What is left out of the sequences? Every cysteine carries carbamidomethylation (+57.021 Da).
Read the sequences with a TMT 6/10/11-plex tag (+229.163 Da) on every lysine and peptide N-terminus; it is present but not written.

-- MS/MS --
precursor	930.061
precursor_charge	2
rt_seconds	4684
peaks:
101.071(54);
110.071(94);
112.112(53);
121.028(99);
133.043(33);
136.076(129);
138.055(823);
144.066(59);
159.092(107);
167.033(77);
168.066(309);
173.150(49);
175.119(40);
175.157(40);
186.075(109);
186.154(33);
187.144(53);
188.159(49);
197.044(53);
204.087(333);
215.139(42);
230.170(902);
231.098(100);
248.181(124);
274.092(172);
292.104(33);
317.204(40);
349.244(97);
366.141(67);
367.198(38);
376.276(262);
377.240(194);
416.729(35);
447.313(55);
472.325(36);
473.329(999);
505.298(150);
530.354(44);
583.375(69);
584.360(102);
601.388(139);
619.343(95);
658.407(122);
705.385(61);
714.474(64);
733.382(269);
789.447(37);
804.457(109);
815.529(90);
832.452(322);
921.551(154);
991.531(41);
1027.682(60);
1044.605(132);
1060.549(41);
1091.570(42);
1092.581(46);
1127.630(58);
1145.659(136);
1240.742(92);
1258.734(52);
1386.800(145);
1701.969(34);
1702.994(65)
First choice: FQNNVVLTIQPK
Est. probability: 99%
Alternatives: none close
Calculated monoisotopic mass: 1858.1082 Da | Share of listed intensity explained: 57% | Bond coverage: 10 of 11 | Precursor neutral mass: 1858.107 Da
Identified fragments: [(101.071, "Imm-Q"), (187.144, "int LT-CO"), (215.139, "int LT"), (230.170, "tag ion"), (349.244, "a1"), (376.276, "y1"), (377.240, "b1"), (473.329, "y2"), (505.298, "b2"), (583.375, "y3-H2O"), (584.360, "y3-NH3"), (601.388, "y3"), (619.343, "b3"), (705.385, "a4"), (714.474, "y4"), (733.382, "b4"), (804.457, "a5"), (815.529, "y5"), (832.452, "b5"), (921.551, "parent-NH3^2"), (1027.682, "y7"), (1044.605, "b7"), (1127.630, "b8-H2O"), (1145.659, "b8"), (1240.742, "b9-H2O"), (1258.734, "b9"), (1386.800, "b10")]

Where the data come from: The specimen is from Canis lupus. The sample: material: serum. Digest: trypsin. Instrument: Q Exactive.